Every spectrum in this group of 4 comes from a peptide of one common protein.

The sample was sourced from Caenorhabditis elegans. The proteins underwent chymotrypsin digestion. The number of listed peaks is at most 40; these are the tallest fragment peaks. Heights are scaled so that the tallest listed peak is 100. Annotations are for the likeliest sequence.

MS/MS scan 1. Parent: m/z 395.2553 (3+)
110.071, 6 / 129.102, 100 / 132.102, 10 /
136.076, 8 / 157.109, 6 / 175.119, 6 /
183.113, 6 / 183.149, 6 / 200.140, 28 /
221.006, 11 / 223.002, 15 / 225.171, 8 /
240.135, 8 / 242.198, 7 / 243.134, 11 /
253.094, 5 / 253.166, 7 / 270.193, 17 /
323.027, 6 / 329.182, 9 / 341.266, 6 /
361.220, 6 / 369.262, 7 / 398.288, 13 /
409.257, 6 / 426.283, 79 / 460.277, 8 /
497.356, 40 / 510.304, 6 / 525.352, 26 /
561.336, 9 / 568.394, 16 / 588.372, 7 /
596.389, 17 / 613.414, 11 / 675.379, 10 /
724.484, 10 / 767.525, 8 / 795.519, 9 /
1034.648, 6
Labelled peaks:
132.102 y1 +L
460.277 y4 +AKE
588.372 y5 +K
270.193 b2 +RI
369.262 b3 +V
426.283 b4 +G
525.352 b5 +V
596.389 b6 +A
724.484 b7 +K
795.519 b8 +A
243.134 y2-H2O
253.166 b2-NH3
409.257 b4-NH3
1034.648 b10-H2O
242.198 a2
341.266 a3
398.288 a4
497.356 a5
568.394 a6
767.525 a8
200.140 int(AK)
329.182 int(AKE)
Best match: RIVGVAKAKEL
Posterior probability: 99%
Next best: none found

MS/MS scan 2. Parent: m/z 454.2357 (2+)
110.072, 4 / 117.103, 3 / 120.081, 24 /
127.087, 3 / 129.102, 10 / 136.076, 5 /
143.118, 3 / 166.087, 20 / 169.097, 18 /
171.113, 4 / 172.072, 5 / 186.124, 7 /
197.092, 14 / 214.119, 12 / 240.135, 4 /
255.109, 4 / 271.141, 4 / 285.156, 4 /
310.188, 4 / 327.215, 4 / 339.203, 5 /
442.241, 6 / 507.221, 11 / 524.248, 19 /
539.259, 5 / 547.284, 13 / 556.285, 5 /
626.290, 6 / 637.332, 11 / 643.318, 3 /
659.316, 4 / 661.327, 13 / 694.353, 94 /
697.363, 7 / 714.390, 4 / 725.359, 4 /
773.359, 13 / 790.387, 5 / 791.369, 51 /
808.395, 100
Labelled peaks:
166.087 y1 +F
524.248 y4 +RDS
637.332 y5 +L
694.353 y6 +G
808.395 y7 +N
214.119 b2 +VN
271.141 b3 +G
507.221 y4-NH3
790.387 y7-H2O
791.369 y7-NH3
197.092 b2-NH3
725.359 b7-NH3
186.124 a2
143.118 int(GL-CO)
171.113 int(GL)
172.072 int(NG)
285.156 int(NGL)
327.215 int(GLR)
442.241 int(GLRD)
120.081 Imm-F
Best match: VNGLRDSF
Posterior probability: 99%
Next best: none found

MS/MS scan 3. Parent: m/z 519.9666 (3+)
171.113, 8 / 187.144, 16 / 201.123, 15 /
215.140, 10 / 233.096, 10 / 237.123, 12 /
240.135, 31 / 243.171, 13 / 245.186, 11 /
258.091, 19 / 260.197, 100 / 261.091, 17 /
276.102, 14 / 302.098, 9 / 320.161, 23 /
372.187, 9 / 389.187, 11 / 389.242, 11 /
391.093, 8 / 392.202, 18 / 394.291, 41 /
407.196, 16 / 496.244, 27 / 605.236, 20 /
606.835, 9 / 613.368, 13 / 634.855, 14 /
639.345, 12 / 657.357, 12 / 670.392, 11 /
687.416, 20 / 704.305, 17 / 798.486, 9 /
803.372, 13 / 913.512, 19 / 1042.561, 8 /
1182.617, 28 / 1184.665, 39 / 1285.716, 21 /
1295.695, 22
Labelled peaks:
245.186 y2 +IL
613.368 b5
670.392 b6 +G
798.486 b7 +K
913.512 b8 +D
1042.561 b9 +E
606.835 b11^2 +GI
657.357 b12^2 +T
1295.695 b12-H2O
215.140 a2
Best match: IERLTGKDEGITIL
Posterior probability: 99%
Next best: none found

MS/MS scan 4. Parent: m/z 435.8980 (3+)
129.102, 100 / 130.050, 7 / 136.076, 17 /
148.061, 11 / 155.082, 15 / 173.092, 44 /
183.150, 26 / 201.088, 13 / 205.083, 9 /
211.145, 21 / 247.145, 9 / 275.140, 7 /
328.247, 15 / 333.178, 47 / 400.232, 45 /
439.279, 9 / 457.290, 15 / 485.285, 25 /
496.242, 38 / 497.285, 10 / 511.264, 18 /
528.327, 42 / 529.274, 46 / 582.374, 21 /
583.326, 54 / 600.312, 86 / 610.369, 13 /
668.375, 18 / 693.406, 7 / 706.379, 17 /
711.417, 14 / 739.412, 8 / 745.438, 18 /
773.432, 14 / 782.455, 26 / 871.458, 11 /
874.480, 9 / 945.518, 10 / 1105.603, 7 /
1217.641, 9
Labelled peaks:
148.061 y1 +E
205.083 y2 +G
333.178 y3 +K
496.242 y4 +Y
706.379 y6 +PI
1105.603 y9 +KRD
201.088 b2 +AE
485.285 b4 +KR
600.312 b5 +D
130.050 y1-H2O
173.092 a2
457.290 a4
400.232 int(KRD)
497.285 int(KRDP)
529.274 int(EKRD)
136.076 Imm-Y
Best match: AEKRDPIYKGE
Posterior probability: 99%
Next best: none found

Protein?
Enoyl-CoA hydratase, mitochondrial (ech-5, O45106).

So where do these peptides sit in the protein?
IERLTGKDEGITIL (32-45), VNGLRDSF (111-118), RIVGVAKAKEL (179-189), AEKRDPIYKGE (277-287).

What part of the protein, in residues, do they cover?
The coverage comes to 44 of 287 residues, or 15%.